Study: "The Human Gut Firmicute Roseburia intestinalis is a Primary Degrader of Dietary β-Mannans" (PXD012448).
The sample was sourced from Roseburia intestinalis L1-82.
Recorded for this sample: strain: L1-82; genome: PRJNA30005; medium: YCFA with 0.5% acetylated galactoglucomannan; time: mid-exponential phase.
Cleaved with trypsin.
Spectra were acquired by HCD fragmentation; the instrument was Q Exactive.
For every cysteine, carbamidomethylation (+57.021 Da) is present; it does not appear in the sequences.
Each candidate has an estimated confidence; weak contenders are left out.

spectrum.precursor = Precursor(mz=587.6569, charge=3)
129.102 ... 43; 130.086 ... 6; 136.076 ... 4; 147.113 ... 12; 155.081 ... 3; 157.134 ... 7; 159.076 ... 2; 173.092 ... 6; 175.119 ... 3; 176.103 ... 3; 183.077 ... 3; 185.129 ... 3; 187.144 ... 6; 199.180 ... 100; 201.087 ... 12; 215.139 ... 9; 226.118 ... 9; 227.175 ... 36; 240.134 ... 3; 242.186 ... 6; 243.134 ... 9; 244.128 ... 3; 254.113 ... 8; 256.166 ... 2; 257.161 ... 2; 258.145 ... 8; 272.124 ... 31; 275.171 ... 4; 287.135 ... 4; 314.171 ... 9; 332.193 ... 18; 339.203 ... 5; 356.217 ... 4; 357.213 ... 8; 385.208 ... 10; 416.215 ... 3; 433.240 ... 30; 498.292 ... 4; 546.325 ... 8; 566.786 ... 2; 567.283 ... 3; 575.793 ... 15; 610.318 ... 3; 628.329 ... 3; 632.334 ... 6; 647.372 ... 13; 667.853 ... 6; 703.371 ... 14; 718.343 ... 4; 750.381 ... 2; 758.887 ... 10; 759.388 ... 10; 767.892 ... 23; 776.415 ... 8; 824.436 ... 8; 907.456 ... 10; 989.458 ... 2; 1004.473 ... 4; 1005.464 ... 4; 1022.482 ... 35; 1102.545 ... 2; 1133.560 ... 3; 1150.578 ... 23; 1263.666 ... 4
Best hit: LLEAAIKDMETITGQK
ID confidence: 0.99
Not ruled out: n/a
Bond coverage: 15 of 15 | Protein's organism: Roseburia intestinalis | Measured neutral mass: 1759.949 Da | Order taken from the database: none
What each peak is: 129.10 y1-H2O; 130.09 y1-NH3; 147.11 y1; 157.13 AI-CO internal; 159.08 TG internal; 173.09 EA-CO internal; 183.08 EA-H2O internal; 185.13 AI internal; 187.14 TI-CO internal; 199.18 a2; 201.09 EA internal; 215.14 TI internal; 227.18 b2; 242.19 IK internal; 243.13 LE internal; 244.13 KD internal; 254.11 EAA-H2O internal; 256.17 AAI internal; 257.16 y2-H2O; 258.15 y2-NH3; 272.12 EAA internal; 275.17 y2; 287.14 TGQ internal; 314.17 LEA internal; 332.19 y3; 356.22 b3; 357.21 IKD internal; 385.21 LEAA internal; 416.22 y4-NH3; 433.24 y4; 498.29 b5; 546.33 y5; 566.79 y10-H2O++; 567.28 y10-NH3++; 575.79 y10++; 632.33 y11++; 647.37 y6; 667.85 y12++; 703.37 y13++; 758.89 y14-H2O++; 759.39 y7-NH3; 767.89 y14++; 776.42 y7; 824.44 y15++; 907.46 y8; 1004.47 y9-H2O; 1005.46 y9-NH3; 1022.48 y9; 1133.56 y10-NH3; 1150.58 y10; 1263.67 y11